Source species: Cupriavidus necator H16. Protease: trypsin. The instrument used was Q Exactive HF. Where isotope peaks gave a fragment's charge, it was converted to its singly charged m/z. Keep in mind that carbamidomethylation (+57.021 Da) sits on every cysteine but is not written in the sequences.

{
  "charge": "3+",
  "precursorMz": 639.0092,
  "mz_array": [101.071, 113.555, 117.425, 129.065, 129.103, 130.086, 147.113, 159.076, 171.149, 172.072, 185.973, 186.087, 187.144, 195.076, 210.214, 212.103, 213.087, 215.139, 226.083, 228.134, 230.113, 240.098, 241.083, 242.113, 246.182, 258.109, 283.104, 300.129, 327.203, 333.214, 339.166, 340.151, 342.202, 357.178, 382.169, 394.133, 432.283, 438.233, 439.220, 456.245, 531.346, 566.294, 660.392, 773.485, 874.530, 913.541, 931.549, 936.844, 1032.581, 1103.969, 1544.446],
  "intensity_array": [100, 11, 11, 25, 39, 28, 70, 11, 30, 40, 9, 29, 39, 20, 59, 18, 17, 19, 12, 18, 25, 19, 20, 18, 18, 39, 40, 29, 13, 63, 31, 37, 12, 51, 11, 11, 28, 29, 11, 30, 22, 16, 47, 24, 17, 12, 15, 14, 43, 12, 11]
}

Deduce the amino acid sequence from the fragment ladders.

The uncharged mass of the precursor at m/z 639.0092 (3+) is 1914.006 Da.

y ladder, read from the C-terminal end, beginning with water plus a proton (19.018):
y1 147.113: +128.095 = K
y2 246.182: +99.069 = V
y3 333.214: +87.032 = S
y4 432.283: +99.069 = V
y5 531.346: +99.063 = V
y6 660.392: +129.046 = E
y7 773.485: +113.093 = L/I
y8 874.530: +101.045 = T
y9 931.549: +57.019 = G
From the end of the y ladder to the whole peptide (MH+): 983.46 = an open gap

The b ions, taken from the N-terminus, build up from a proton (1.007):
b2 258.109: +257.102 = a gap consistent with A + W, or C(+57.02) + P, or E + Q
b3 357.178: +99.069 = V
b4 456.245: +99.067 = V

The complement of y 931.549 lies 528.23 from b 456.245: an open gap

Putting the steps together: [257.102]VV[528.23]GTLEVVSVK. This is not a full sequence. L stands for leucine or isoleucine, which have the same mass.

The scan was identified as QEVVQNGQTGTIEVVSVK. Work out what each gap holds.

The gap of 257.102 is QE, calculated 257.101.
The gap of 528.23 is QNGQT, calculated 528.229.
Total: 1914.006 Da calculated, 1914.006 Da from the precursor.

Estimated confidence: 0.99
Fragment matches: 101.071 = a1; 147.113 = y1; 333.214 = y3; 357.178 = b3; 660.392 = y6; 172.072 = int NG; 258.109 = b2; 129.103 = y1-H2O; 187.144 = int TI-CO; 340.151 = b3-NH3; 339.166 = b3-H2O; 456.245 = b4; 438.233 = b4-H2O; 300.129 = int QNG; 186.087 = int GQ; 432.283 = y4; 130.086 = y1-NH3; 230.113 = a2; 773.485 = y7; 531.346 = y5; 241.083 = b2-NH3; 215.139 = int TI; 240.098 = b2-H2O; 246.182 = y2; 228.134 = int VQ; 874.530 = y8; 566.294 = b5-H2O; 931.549 = y9; 327.203 = int VVQ; 342.202 = int IEV; 913.541 = y9-H2O; 439.220 = b4-NH3; 159.076 = int TG